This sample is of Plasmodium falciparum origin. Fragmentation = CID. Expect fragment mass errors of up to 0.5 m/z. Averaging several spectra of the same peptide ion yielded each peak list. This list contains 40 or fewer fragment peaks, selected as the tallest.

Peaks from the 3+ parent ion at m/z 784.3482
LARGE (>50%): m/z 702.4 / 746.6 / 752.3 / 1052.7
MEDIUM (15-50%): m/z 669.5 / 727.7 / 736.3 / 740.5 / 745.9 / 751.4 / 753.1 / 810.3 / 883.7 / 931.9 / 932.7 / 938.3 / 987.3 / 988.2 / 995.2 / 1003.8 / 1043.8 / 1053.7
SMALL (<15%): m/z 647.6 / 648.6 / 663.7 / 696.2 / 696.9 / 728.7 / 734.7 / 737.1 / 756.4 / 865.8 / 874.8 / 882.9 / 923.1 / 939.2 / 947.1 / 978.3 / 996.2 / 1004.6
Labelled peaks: y7 = 756.4 | y16^2+ = 931.9
Best candidate: TFLQNENITS[Phospho]HDDGTSHNLK
Estimated probability: 0.35
Close rivals: TFLQNENITSHDDGTS[Phospho]HNLK - 0.20; TFLQNENIT[Phospho]SHDDGTSHNLK - 0.20; TFLQNENITSHDDGT[Phospho]SHNLK - 0.10